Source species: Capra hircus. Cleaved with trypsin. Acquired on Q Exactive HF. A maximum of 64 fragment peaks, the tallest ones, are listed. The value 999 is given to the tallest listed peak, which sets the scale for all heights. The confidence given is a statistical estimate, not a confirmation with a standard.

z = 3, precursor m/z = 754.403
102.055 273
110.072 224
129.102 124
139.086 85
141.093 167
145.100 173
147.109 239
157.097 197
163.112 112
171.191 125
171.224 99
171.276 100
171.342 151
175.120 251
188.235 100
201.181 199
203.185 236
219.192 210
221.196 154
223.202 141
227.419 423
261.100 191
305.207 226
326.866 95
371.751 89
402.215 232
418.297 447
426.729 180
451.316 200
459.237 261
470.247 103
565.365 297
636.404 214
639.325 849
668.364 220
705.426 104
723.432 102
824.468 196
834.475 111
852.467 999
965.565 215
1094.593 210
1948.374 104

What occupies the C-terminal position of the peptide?
K, lysine.

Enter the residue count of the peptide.
It has 15 residues.

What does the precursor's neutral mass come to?
2260.187 Da, where the mass equals 3 times (m/z − 1.00728).

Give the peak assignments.
y1 = 451.316 | y3 = 668.364 | y5++ = 426.729 | y6++ = 470.247 | b1 = 418.297 | b2 = 565.365 | b3 = 636.404 | b4 = 723.432 | b5 = 852.467 | b6 = 965.565 | b7 = 1094.593 | b4-H2O = 705.426 | b5-H2O = 834.475 | imm(E) = 102.055

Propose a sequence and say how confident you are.
[iTRAQ8plex]-IFASELELDSPSGC[Carbamidomethyl]K[iTRAQ8plex] (prob. 99%)

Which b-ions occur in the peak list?
b1, b2, b3, b4, b5, b6 and b7.

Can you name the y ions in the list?
y1, y3, y5 and y6.